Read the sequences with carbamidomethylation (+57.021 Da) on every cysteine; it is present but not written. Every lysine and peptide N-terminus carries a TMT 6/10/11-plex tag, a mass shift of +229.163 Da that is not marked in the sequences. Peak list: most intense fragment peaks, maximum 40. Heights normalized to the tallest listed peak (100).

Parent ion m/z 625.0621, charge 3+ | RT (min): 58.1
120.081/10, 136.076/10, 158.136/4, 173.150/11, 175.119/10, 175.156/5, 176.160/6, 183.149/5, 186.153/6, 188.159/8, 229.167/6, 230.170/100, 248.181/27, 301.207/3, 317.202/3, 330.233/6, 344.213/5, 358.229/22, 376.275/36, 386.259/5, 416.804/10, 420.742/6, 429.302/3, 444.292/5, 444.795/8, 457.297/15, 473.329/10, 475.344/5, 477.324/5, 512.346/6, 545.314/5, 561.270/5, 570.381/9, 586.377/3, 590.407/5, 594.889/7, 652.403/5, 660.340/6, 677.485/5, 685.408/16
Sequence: QVLN[+0.9840]QIDKVK (0.99)
Modified residues: deamidation on N4
Monoisotopic mass: 1872.1653 Da
Precursor error: -0.4 ppm
Bonds covered: 7 of 9
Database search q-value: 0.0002
Species: Mus musculus
Residues the ladder does not order: Q5-D7
Identified fragments: 376.275 = y1; 475.344 = y2; 416.804 = y3 2+; 594.889 = y6 2+; 652.403 = y7 2+; 358.229 = b1; 457.297 = b2; 570.381 = b3; 685.408 = b4; 586.377 = y6-NH3 2+; 330.233 = a1; 429.302 = a2; 230.170 = whole tag

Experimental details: The sample under study is from Mus musculus. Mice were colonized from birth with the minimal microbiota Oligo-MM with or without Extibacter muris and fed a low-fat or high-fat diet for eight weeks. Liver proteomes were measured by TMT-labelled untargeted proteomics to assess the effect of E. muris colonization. Conditions of this sample: material: liver. Enzyme: trypsin. MS used: Q Exactive HF.